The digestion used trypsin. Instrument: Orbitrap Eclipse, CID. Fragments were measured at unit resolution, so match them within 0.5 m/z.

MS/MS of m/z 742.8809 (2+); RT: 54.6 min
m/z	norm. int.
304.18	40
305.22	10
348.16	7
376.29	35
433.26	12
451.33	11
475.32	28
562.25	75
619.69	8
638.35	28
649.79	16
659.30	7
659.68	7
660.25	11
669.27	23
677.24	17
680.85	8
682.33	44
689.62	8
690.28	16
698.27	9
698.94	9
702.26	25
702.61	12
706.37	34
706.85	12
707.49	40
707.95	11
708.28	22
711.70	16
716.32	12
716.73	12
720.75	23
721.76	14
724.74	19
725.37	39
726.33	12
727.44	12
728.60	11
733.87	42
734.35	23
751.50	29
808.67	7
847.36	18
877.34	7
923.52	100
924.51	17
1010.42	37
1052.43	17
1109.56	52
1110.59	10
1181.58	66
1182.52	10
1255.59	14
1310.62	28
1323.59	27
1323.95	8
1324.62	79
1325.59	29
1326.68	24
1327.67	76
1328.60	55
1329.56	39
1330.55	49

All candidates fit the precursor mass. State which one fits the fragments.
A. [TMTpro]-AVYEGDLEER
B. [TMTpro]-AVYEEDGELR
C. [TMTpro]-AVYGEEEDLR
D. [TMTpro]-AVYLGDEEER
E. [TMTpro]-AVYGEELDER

Choice D, [TMTpro]-AVYLGDEEER. Number of matched b and y ions: 11 for A, 7 for B, 7 for C, 17 for D and 9 for E.

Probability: 99%
Annotation:
304.18 → y2
348.16 → a1
376.29 → b1
433.26 → y3
475.32 → b2
562.25 → y4
638.35 → b3
659.30 → y5-H2O
660.25 → y5-NH3
677.24 → y5
716.32 → y6-H2O
733.87 → precursor-H2O++
751.50 → b4
808.67 → b5
847.36 → y7
923.52 → b6
924.51 → b6 iso1
1010.42 → y8
1052.43 → b7
1109.56 → y9
1110.59 → y9 iso1
1181.58 → b8
1182.52 → b8 iso1
1310.62 → b9